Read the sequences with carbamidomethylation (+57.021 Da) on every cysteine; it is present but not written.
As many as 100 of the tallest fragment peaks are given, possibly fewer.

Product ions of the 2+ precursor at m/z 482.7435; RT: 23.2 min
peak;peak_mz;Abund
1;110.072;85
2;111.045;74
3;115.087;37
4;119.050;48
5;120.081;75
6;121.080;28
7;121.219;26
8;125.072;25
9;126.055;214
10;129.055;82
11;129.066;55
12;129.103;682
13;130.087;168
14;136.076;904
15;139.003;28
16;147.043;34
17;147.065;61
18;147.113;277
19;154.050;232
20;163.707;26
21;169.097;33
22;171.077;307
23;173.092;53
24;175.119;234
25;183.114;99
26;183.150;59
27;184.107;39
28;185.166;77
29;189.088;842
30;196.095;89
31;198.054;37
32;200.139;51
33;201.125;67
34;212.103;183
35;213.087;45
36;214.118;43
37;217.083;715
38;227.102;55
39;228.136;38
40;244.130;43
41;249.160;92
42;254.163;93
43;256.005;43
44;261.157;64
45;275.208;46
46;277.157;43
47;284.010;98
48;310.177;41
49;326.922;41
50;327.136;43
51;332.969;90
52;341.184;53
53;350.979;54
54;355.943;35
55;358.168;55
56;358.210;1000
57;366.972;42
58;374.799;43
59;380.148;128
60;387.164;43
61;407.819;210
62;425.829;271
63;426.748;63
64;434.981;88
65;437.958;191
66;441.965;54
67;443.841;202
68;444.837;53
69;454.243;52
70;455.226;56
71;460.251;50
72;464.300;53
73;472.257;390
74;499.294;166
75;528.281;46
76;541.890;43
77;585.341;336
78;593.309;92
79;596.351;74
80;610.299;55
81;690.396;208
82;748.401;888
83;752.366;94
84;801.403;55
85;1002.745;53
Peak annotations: 147.113 (y1 +K), 261.157 (y2 +N), 358.210 (y3 +P), 472.257 (y4 +N), 585.341 (y5 +L), 748.401 (y6 +Y), 217.083 (b2 +SE), 380.148 (b3 +Y), 129.103 (y1-H2O), 130.087 (y1-NH3), 244.130 (y2-NH3), 341.184 (y3-NH3), 454.243 (y4-H2O), 455.226 (y4-NH3), 189.088 (a2), 184.107 (int(NP-CO)), 200.139 (int(LN-CO)), 212.103 (int(NP)), 228.136 (int(LN)), 249.160 (int(YL-CO)), 277.157 (int(YL)), 136.076 (imm Y)
Peptide: SEYLNPNK
P(correct): 0.99
Modified residues: none | Calculated mass: 963.4662 Da | Source protein: Sphingosine 1-phosphate receptor 2 (S1PR2, O95136) | Protein positions: 6-13 | Order not fixed by the main ion series: S1-E2

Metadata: Sample species: Homo sapiens. Acquired with HCD fragmentation.